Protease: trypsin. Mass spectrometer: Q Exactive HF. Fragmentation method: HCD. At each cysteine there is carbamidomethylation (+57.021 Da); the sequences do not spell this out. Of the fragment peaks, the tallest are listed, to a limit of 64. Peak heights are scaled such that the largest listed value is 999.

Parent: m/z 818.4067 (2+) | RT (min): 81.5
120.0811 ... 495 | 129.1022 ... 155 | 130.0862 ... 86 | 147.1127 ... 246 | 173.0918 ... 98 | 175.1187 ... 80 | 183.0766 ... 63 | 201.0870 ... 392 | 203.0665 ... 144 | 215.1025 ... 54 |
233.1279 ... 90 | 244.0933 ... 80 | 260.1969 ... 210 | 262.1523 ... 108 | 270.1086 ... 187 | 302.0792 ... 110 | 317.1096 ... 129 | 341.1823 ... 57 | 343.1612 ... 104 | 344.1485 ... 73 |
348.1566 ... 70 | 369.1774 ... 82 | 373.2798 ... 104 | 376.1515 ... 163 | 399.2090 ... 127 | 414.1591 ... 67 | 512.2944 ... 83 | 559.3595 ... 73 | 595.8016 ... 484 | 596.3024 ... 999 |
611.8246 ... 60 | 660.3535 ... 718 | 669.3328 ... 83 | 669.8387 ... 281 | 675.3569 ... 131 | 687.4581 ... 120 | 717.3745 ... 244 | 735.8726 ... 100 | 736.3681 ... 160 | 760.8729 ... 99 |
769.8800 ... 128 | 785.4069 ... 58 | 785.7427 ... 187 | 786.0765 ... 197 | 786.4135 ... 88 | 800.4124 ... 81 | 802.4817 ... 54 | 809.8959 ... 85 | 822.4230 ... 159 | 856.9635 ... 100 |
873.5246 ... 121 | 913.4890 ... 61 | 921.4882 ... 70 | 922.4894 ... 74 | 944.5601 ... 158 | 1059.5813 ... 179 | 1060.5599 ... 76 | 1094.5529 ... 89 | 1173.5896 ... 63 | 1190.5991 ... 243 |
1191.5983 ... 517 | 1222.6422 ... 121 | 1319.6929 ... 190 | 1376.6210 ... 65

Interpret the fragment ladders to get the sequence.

From precursor m/z 818.4067 and charge 2+, the neutral mass comes to 1634.799 Da.

y series (read from the C-terminus; start 19.018, water plus a proton):
y1 147.1127: +128.0949 = K
y2 260.1969: +113.0842 = L/I
y3 373.2798: +113.0829 = L/I
y4 559.3595: +186.0797 = W
y5 687.4581: +128.0986 = K
y6 802.4817: +115.0236 = D
y7 873.5246: +71.0429 = A
y8 944.5601: +71.0355 = A
y9 1059.5813: +115.0212 = D
y10 1222.6422: +163.0609 = Y
y11 1319.6929: +97.0507 = P
Remaining mass between the last y ion and MH+: 316.11 = tentatively C(+57.02) + R, order unknown

With a proton (1.007) as the starting point, the b ladder from the N-terminus reads:
b2 203.0665: +202.0592 = tentatively A + M, or D + S, order unknown
b3 317.1096: +114.0431 = N
b4 414.1591: +97.0495 = P
b ion 1376.6210: +962.4619 = a gap of unknown composition
From the last b ion up to MH+ less water: 241.17 = tentatively K + L/I, order unknown

That gives <202.0592>NPYDAADKWLLK; these steps do not settle the rest. Each L may be isoleucine.

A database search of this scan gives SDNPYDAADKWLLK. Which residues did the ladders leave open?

- SD: calculated 202.059, observed 202.0592
Its calculated mass is 1634.794 Da, and the precursor gives 1634.799.

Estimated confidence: very high
Peak labels: y11(2+) 660.3535, y1 147.1127, y12(2+) 717.3745, y2 260.1969, y11 1319.6929, y9 1059.5813, PYD internal 376.1515, y8 944.5601, y1-18 129.1022, b2 203.0665, b3 317.1096, y7 873.5246, y10 1222.6422, y5 687.4581, y3 373.2798, y1-17 130.0862, p-17(2+) 809.8959, y4 559.3595, b4 414.1591, b12 1376.6210, y10(2+) 611.8246, y6 802.4817